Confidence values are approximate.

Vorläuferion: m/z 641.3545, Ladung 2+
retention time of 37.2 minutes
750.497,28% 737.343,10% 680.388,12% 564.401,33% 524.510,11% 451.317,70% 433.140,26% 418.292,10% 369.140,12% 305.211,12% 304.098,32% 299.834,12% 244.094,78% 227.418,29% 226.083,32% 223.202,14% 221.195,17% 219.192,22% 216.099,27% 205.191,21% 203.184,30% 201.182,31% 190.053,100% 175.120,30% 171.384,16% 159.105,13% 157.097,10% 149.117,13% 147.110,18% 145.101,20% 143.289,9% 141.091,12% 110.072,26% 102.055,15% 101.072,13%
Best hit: [Acetyl]-M[Oxidation]NEVSVIK[iTRAQ8plex]
Conf.: 0.99
Modifications: acetylation on the N-terminus, oxidation on M1 and an iTRAQ 8-plex tag on K8 | Intensity explained: 38% | Bonds covered: 6 of 7 | Protein's organism: Capra hircus | Precursor neutral mass: 1280.694 Da | Order not fixed by the main ion series: S5-V6
Peak annotations: 102.055 is imm. E; 190.053 is b1; 304.098 is b2; 305.211 is cleaved tag; 369.140 is b3-CH4SO; 433.140 is b3; 451.317 is y1; 564.401 is y2; 750.497 is y4

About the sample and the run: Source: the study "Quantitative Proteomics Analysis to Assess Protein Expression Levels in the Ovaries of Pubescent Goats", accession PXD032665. Biological source: Capra hircus. Conditions of this sample: strain: Anhui white goat; material: ovary; itraq mix: prepubertal and pubertal ovaries. Proteolysis: trypsin. The mass spectrometer used for acquisition was Q Exactive HF.